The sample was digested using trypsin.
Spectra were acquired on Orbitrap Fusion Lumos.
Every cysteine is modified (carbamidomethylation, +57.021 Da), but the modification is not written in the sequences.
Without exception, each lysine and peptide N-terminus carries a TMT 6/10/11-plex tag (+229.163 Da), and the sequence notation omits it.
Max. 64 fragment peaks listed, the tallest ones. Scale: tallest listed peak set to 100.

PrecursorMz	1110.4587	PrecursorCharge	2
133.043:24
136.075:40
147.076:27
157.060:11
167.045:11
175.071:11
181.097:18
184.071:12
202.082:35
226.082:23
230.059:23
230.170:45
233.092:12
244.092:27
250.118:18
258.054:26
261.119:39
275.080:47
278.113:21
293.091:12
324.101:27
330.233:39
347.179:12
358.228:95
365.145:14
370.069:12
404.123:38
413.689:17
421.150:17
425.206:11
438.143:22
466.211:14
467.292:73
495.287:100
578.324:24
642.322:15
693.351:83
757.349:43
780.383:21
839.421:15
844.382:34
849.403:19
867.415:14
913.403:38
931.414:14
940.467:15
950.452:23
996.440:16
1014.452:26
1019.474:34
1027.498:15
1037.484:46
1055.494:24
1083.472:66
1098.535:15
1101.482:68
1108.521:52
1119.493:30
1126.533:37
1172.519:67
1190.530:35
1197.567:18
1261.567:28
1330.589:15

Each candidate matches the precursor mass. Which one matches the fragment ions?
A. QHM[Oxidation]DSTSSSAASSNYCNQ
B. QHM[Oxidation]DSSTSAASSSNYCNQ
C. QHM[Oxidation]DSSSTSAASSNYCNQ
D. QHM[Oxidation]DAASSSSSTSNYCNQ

B (QHM[Oxidation]DSSTSAASSSNYCNQ).

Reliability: 99%
Fragment annotation: imm C(cam) = 133.043 | imm Y = 136.075 | y1 = 147.076 | SS-H2O internal = 157.060 | SS internal = 175.071 | SN-H2O internal = 184.071 | SN internal = 202.082 | whole tag = 230.170 | y2-NH3 = 244.092 | NY-CO internal = 250.118 | y2 = 261.119 | CN internal = 275.080 | NY internal = 278.113 | YC internal = 324.101 | a1 = 330.233 | b1 = 358.228 | SNY internal = 365.145 | y3-NH3 = 404.123 | y3 = 421.150 | NYC internal = 438.143 | a2 = 467.292 | b2 = 495.287 | b3-CH4SO = 578.324 | b3 = 642.322 | b4-CH4SO = 693.351 | b4 = 757.349 | b5-CH4SO = 780.383 | b5 = 844.382 | b6-CH4SO = 867.415 | b6-H2O = 913.403 | b6 = 931.414 | b7-H2O = 1014.452 | b8-CH4SO = 1055.494 | b8-H2O = 1101.482 | b8 = 1119.493 | b9-CH4SO = 1126.533 | b9-H2O = 1172.519 | b9 = 1190.530 | b10-CH4SO = 1197.567 | b10 = 1261.567 | b11-H2O = 1330.589